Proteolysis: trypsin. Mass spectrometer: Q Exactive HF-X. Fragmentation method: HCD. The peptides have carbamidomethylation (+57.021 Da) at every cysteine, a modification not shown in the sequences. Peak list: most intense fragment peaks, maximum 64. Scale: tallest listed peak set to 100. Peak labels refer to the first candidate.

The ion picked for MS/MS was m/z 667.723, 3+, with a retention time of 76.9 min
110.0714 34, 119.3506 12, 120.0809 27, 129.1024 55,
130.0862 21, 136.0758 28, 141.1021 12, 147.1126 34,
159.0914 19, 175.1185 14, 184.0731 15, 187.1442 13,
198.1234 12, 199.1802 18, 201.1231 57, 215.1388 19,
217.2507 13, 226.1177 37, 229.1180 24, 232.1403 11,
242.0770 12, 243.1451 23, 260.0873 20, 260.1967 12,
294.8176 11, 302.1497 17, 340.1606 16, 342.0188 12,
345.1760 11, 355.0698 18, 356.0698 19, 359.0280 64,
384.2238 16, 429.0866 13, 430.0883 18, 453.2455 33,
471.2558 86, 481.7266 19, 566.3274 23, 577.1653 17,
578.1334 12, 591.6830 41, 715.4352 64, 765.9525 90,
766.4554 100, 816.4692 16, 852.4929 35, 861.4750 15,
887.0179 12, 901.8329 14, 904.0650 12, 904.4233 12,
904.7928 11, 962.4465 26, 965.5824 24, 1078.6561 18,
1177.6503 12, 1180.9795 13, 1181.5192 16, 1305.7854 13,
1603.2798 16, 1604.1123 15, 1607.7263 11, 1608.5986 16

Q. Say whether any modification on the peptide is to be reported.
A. Yes. Mods: a diglycine remnant of ubiquitin on K3.

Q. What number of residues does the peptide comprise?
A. Residues: 17.

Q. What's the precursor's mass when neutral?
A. 2000.147 Da. Working: subtract the proton mass 1.00728 from the m/z, then multiply by 3.

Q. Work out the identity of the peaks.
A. immonium H (110.0714), y1-H2O (129.1024), y1-NH3 (130.0862), y1 (147.1126), a2 (201.1231), b2 (229.1180), y2 (260.1967), PQN internal (340.1606), b3-H2O (453.2455), b3 (471.2558), b9-H2O^2 (566.3274), y15^3 (591.6830), y7 (715.4352), y14^2 (765.9525), y14^2 isotope (766.4554), y8 (852.4929), y15^2 (887.0179), y9 (965.5824), y10 (1078.6561), y12 (1305.7854)

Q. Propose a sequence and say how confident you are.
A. DIK(+114.04)PQNLLIHPTTGVLK
Confidence in the match: 99%